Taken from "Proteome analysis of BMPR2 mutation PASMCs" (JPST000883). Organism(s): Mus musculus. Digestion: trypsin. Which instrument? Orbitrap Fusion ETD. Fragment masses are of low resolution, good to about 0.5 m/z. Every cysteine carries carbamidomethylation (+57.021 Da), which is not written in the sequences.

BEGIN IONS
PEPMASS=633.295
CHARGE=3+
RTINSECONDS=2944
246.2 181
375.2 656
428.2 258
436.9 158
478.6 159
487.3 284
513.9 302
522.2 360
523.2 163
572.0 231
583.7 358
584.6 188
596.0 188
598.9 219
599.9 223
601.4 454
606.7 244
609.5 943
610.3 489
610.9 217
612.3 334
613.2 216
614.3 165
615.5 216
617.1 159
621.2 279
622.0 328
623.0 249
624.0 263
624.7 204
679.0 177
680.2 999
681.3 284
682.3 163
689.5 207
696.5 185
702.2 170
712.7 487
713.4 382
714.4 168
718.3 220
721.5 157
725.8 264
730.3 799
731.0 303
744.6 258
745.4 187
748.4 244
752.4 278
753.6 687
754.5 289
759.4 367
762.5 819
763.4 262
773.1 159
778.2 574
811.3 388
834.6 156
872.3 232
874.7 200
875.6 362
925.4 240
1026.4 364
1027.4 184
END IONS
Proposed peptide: NKNNACGITNMASFPKM (99%)
Modified residues: only the fixed ones; Observed mass: 1896.863 Da; Order taken from the database: N1-A5, A12-S13, P15-K16
Annotation: 375.2 y3, 436.9 b8++, 487.3 b9++, 513.9 y9++, 522.2 y4, 523.2 y4 iso1, 583.7 b16+++, 598.9 y11++, 679.0 y12++, 680.2 y6, 681.3 y6 iso1, 702.2 b6, 759.4 b7, 762.5 b14++, 811.3 y7, 872.3 b8, 925.4 y8, 1026.4 y9, 1027.4 y9 iso1